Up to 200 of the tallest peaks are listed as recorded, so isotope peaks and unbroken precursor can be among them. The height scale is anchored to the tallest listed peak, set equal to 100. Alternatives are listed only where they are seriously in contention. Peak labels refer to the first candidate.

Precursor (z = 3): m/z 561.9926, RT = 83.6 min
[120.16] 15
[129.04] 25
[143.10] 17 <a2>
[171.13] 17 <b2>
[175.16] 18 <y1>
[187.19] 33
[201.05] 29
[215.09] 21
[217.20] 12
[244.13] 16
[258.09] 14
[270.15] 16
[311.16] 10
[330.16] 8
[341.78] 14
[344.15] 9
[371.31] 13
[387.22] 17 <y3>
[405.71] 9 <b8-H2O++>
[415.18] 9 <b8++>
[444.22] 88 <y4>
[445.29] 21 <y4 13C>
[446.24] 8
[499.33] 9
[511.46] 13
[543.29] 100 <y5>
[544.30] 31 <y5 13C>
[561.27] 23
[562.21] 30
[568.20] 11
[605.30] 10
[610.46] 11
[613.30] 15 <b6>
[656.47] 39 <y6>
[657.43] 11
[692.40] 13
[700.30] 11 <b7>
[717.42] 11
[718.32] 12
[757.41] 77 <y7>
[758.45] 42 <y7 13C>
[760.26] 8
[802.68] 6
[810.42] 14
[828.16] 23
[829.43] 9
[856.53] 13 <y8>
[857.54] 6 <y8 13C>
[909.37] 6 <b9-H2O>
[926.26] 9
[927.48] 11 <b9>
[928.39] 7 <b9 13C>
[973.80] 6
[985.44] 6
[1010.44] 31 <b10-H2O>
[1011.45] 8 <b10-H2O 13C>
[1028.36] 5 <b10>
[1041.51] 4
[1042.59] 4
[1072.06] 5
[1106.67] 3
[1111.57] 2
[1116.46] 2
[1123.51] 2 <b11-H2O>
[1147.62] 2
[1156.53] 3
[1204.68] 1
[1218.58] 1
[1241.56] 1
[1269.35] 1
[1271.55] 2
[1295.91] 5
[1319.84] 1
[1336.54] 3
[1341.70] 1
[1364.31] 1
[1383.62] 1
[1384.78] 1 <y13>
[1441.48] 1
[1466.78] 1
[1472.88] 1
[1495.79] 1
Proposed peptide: IGEAELSQVTIVGIVR (confidence 99%)
Mods: none
Chemical formula: C74H130N20O24
Theoretical neutral mass: 1682.9567 Da
Explained intensity: 53%
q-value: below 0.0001
Precursor neutral mass: 1682.956 Da

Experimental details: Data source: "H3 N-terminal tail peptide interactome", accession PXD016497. Derived from Xenopus laevis. The enzyme used for digestion was trypsin. These are HCD spectra acquired on Orbitrap Fusion. Fragment m/z values are accurate only to about 0.5.